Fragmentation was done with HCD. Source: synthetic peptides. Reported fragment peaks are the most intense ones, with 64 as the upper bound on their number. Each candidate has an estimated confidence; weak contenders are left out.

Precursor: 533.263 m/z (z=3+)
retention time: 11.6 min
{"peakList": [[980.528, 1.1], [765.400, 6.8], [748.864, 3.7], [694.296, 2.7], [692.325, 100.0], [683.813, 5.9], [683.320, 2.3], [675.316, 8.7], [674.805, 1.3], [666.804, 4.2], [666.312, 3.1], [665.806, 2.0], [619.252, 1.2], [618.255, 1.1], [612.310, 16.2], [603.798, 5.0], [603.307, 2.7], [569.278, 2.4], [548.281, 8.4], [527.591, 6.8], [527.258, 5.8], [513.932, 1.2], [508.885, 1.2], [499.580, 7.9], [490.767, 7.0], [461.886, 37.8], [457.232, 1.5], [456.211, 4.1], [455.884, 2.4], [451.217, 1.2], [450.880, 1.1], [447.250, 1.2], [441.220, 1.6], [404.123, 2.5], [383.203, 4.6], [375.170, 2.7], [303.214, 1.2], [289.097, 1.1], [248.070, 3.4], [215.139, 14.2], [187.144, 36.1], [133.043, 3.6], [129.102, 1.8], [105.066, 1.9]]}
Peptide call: TLC(cam)QDSKPVQHER, 0.99
Theoretical neutral mass: 1596.7678 Da | Backbone bonds with an ion: 9 of 12 | Order not shown by the fragments: P8-V9, H11-R13
Peak identities: 441.220: y3, 569.278: y4, 765.400: y6, 383.203: y6 2+, 447.250: y7 2+, 980.528: y8, 490.767: y8 2+, 548.281: y9 2+, 612.310: y10 2+, 692.325: y11 2+, 461.886: y11 3+, 748.864: y12 2+, 499.580: y12 3+, 215.139: b2, 375.170: b3, 618.255: b5, 603.307: y10-H2O 2+, 603.798: y10-NH3 2+, 683.320: y11-H2O 2+, 683.813: y11-NH3 2+, 187.144: a2, 527.258: parent-H2O 3+, 527.591: parent-NH3 3+, 289.097: C(cam)Q internal, 404.123: C(cam)QD internal, 133.043: C(cam) immonium